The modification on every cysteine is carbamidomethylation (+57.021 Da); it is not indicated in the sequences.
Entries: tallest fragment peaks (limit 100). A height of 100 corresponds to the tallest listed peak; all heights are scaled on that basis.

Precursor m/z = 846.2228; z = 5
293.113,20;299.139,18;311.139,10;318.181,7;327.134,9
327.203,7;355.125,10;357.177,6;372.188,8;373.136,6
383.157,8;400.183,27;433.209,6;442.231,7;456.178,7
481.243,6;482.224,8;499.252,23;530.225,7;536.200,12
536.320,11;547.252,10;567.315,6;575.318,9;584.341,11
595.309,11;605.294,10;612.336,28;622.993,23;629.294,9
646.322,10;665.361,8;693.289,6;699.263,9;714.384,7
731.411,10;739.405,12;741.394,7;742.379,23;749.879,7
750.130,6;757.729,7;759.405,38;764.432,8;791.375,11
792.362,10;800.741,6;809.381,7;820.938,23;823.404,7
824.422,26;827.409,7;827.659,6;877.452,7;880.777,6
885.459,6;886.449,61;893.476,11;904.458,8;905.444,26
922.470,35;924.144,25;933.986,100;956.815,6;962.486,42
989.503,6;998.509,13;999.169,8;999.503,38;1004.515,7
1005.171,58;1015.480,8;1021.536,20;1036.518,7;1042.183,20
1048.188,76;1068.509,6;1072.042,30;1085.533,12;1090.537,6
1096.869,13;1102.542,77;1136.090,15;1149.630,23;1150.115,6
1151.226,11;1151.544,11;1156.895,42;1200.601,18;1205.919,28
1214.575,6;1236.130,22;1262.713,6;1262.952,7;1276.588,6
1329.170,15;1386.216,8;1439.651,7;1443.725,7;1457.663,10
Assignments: y4 at 536.32, y5 at 665.36, y6 at 764.43, y7 at 893.48, y8 at 1021.54, y9 at 1149.63, y9^2+ at 575.32, y10 at 1262.71, y12^2+ at 739.41, y13^2+ at 820.94, y14^2+ at 885.46, y15^2+ at 933.99, y15^3+ at 622.99, y16^2+ at 998.51, y17^2+ at 1072.04, y18^2+ at 1136.09, y18^3+ at 757.73, y19^2+ at 1200.60, y19^3+ at 800.74, y20^2+ at 1236.13, y20^3+ at 824.42, y21^2+ at 1329.17, y21^3+ at 886.45, y22^3+ at 924.14, y23^3+ at 962.49, y24^3+ at 1005.17, y25^3+ at 1048.19, y26^3+ at 1102.54, y27^3+ at 1156.90, y28^3+ at 1205.92, b3 at 327.20, b4 at 442.23, b5 at 499.25, b6 at 612.34, b7 at 759.41, b8 at 922.47, b9 at 1085.53, b10 at 1214.58, b12 at 1457.66, y8-NH3 at 1004.52, y16-H2O^2+ at 989.50, b5-H2O at 481.24, b5-NH3 at 482.22, b6-NH3 at 595.31, b7-H2O at 741.39, b7-NH3 at 742.38, b8-H2O at 904.46, b8-NH3 at 905.44, b9-NH3 at 1068.51, b12-H2O at 1439.65, a6 at 584.34, a7 at 731.41, YE internal at 293.11, YY-CO internal at 299.14, FY internal at 311.14, GLF internal at 318.18, YY internal at 327.13, EQD-H2O internal at 355.13, QDL internal at 357.18, EQD internal at 373.14, INDG internal at 400.18, DGLF internal at 433.21, YYE internal at 456.18, YEQD internal at 536.20
Putative peptide: VINDGLFYYEQDLWAEKFEPEYSQIKQEVENFKK
ID confidence: firm
Molecular formula: C197H284N44O60
Theoretical neutral mass: 4226.0524 Da
Mass error: +6.0 ppm
Explained intensity: 79%
Backbone bonds with an ion: 27 of 33
Organism: Homo sapiens
Observed mass: 4226.078 Da
Order not fixed by the main ion series: V1-N3, S23-Q24, N31-K34

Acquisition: Sample source (organism): Homo sapiens. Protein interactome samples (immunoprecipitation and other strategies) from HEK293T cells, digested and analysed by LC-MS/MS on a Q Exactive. Recorded for this sample: strain: HEK293T; material: cells; treatment: MAGED2 R446C bait; genotype: MAGED2 R446C. The proteins were cleaved with trypsin. Method used for fragmentation: HCD.